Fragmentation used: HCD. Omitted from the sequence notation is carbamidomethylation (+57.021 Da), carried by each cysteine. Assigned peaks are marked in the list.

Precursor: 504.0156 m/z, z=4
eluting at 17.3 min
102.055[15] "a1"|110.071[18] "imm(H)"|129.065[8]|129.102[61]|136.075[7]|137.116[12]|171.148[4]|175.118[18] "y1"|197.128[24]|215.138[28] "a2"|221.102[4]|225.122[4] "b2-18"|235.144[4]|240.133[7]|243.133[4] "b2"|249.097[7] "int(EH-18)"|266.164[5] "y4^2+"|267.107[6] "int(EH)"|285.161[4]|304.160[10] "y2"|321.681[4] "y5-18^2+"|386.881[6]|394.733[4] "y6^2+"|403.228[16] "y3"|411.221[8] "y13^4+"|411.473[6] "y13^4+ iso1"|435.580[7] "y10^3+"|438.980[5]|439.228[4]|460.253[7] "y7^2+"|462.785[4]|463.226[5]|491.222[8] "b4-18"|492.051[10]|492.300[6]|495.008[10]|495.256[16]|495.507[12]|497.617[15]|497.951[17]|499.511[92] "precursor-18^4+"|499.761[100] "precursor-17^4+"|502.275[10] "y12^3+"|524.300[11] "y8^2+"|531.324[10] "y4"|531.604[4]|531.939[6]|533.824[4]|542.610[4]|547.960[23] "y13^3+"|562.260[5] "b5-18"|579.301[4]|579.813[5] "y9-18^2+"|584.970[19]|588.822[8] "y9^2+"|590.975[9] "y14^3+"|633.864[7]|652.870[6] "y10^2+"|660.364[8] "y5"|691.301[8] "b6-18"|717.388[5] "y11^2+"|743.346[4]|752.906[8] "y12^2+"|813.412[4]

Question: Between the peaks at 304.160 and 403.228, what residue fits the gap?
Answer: Spacing 99.068 -> valine (V), residue mass 99.068.

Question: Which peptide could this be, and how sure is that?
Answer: EIEHAEKEKMKEKVER
Assignment confidence: 99%